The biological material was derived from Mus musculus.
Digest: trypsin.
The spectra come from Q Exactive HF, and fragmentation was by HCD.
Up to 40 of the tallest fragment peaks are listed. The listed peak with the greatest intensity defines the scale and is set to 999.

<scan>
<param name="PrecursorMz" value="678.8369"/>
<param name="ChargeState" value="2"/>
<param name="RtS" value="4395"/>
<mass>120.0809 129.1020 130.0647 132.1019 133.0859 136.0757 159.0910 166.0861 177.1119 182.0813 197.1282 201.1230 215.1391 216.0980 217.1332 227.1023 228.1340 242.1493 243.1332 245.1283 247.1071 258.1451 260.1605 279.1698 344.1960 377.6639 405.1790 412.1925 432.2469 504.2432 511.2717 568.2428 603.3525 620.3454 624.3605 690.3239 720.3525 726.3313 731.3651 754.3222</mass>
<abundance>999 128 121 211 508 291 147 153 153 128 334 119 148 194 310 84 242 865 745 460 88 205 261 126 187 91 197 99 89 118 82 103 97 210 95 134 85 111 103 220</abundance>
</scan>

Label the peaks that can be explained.
y1 +L 132.10 | y2 +Q 260.16 | y5 +PFV 603.35 | b3 +SGL 258.15 | b4 +M(ox) 405.18 | b5 +Y 568.24 | b6 +W 754.32 | y2-H2O 242.15 | y2-NH3 243.13 | b5-CH4SO 504.24 | b6-CH4SO 690.32 | a6 726.33 | PFV internal 344.20 | F immonium 120.08 | Y immonium 136.08 | W immonium 159.09

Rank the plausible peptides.
1) SGLM(ox)YWPFVQL - very high, 99%